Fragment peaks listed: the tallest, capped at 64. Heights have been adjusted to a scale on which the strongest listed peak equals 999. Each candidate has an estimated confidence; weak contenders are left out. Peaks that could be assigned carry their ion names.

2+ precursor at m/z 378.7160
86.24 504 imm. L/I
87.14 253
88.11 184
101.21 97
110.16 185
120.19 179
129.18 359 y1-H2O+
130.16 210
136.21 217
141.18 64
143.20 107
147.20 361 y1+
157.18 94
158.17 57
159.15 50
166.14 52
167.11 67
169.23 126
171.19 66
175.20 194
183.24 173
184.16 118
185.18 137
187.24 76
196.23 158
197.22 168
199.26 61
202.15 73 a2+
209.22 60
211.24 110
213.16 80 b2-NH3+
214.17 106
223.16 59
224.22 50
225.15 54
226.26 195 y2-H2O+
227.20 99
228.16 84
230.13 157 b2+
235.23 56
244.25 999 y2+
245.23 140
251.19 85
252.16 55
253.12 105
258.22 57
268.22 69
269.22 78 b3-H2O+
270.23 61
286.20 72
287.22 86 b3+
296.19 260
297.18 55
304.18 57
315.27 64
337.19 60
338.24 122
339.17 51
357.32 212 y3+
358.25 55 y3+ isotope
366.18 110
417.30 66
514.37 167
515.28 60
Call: NDGILPK (confidence 0.99)
Elemental formula: C33H57N9O11 | Error: -0.4 ppm | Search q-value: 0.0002 | Protein's organism: Apis mellifera | Precursor neutral mass: 755.417 Da | Order not shown by the fragments: N1-D2

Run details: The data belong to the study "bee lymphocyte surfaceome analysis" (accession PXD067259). The analysed material came from Apis mellifera. Sample conditions: material: hemocytes; extract: cell-surface tryptic shaving peptides. The enzyme used for digestion was trypsin. MS2 spectra: HCD, acquired on Orbitrap Exploris 240. The fragment scans are low resolution (about ±0.5 m/z).